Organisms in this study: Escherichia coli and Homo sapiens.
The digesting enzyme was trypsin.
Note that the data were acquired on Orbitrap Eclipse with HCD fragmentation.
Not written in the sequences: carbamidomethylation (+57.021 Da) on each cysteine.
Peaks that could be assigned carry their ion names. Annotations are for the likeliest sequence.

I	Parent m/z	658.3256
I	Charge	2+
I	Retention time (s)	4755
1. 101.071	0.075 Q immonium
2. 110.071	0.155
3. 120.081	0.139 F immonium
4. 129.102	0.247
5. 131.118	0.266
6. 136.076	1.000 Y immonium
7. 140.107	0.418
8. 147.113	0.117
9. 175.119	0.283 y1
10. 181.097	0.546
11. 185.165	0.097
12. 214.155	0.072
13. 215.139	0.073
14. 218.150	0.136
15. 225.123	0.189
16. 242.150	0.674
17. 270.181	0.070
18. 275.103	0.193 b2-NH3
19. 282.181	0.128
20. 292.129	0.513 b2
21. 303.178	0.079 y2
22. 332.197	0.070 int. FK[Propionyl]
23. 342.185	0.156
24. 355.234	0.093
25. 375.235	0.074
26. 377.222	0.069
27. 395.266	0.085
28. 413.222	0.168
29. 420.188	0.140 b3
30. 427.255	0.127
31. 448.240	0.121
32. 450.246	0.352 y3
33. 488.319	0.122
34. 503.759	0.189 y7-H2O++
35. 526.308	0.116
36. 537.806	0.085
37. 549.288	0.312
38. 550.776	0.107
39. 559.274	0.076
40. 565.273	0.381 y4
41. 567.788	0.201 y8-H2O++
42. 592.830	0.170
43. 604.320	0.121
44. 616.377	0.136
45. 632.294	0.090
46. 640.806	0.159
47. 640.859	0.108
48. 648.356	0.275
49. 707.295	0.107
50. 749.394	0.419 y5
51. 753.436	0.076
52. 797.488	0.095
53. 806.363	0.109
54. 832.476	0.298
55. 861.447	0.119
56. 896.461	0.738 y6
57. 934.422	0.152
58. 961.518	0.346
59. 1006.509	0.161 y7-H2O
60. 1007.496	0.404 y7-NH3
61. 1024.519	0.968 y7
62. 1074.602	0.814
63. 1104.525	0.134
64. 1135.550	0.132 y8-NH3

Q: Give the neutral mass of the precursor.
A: 1314.637 Da, where the mass equals 2 times (m/z − 1.00728).

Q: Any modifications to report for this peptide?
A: Yes, it bears propionylation on K5.

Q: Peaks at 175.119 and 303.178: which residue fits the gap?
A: The distance between the peaks is 128.059, which fits the residue mass of glutamine (Q), 128.059.

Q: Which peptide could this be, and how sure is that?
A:
1. YQQFK[Propionyl]DFQR (prob. 90%)

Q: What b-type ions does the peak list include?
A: b2 and b3.

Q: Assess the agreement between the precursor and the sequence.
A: Calculated m/z 658.3251 implies an error of +0.7 ppm.

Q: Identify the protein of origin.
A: ATP-dependent RNA helicase DDX39A (DDX39A, O00148, Homo sapiens), residues 329 to 337; it is shared, with other genes numbering 1.